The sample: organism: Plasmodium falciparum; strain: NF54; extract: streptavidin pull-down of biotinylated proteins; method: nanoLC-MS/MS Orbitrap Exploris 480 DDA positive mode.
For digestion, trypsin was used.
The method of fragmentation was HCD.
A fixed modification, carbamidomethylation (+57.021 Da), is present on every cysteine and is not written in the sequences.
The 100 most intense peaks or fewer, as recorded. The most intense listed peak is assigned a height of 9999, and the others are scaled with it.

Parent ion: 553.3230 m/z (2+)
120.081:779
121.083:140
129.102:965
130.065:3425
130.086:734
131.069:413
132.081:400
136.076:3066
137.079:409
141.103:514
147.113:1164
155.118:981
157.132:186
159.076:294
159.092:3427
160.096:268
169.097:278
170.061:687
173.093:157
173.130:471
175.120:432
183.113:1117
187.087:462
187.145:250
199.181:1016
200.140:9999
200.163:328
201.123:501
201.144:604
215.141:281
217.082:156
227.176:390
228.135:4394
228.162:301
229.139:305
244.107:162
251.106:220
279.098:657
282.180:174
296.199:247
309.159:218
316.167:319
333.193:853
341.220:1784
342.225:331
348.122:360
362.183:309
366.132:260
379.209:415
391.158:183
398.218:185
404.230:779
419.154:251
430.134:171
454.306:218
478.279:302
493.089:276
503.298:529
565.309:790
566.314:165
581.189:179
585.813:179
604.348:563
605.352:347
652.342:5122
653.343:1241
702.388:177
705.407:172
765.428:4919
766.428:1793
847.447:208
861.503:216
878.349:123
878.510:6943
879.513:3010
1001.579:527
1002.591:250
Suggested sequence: NILISSVFGR - near certain
Modified residues: none | Formula: C50H84N14O14 | Monoisotopic mass: 1104.6291 Da | Intensity explained: 63% | Cleavages seen: 7 of 9 | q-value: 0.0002 | Precursor neutral mass: 1104.631 Da | Stretches of unproven order: N1-I2, F8-G9
Peak identities: 120.081: immonium F, 121.083: immonium F 13C, 173.130: internal IS-CO, 175.120: y1, 183.113: internal IS-H2O, 199.181: internal IL-CO, 200.140: a2, 201.123: internal IS, 201.144: a2 13C, 227.176: internal IL, 228.135: b2, 229.139: b2 13C, 341.220: b3, 342.225: b3 13C, 362.183: y3-NH3, 379.209: y3, 454.306: b4, 478.279: y4, 565.309: y5, 566.314: y5 13C, 652.342: y6, 653.343: y6 13C, 765.428: y7, 766.428: y7 13C, 878.510: y8, 879.513: y8 13C